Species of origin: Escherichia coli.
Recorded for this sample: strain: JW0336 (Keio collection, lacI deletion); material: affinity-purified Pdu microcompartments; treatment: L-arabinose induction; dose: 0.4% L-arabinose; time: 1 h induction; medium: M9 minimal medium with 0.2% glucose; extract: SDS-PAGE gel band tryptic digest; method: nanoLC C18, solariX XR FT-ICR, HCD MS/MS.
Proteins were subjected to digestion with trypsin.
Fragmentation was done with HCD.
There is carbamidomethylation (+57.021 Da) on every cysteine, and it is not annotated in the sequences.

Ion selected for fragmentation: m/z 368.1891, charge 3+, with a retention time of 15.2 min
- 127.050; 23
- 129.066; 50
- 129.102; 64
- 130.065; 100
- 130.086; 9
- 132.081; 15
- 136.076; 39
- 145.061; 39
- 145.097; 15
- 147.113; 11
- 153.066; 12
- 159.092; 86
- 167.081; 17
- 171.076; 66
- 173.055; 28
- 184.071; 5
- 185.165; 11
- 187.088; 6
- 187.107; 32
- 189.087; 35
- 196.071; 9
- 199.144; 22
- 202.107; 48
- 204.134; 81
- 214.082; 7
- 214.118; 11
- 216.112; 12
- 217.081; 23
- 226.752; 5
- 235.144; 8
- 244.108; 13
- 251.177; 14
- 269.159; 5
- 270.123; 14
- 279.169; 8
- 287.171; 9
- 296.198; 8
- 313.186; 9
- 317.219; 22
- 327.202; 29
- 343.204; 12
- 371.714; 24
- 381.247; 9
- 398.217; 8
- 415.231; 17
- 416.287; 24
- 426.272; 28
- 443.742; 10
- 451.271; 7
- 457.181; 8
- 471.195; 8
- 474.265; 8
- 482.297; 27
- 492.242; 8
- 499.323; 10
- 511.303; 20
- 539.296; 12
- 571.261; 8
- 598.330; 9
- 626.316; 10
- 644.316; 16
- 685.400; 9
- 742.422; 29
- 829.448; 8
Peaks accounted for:
147.113: y1
204.134: y2
317.219: y3
187.088: b3++
244.108: b4++
129.102: y1-H2O
130.086: y1-NH3
187.107: y2-NH3
Proposed sequence: KDENGNQIGK
Assignment confidence: high, 90%
Runners-up: none
PTMs: none | Chemical formula: C44H75N15O18 | Precursor mass error: +3.6 ppm | Share of listed intensity explained: 18% | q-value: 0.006 | Source protein: Uncharacterized protein YffS (yffS, P76550)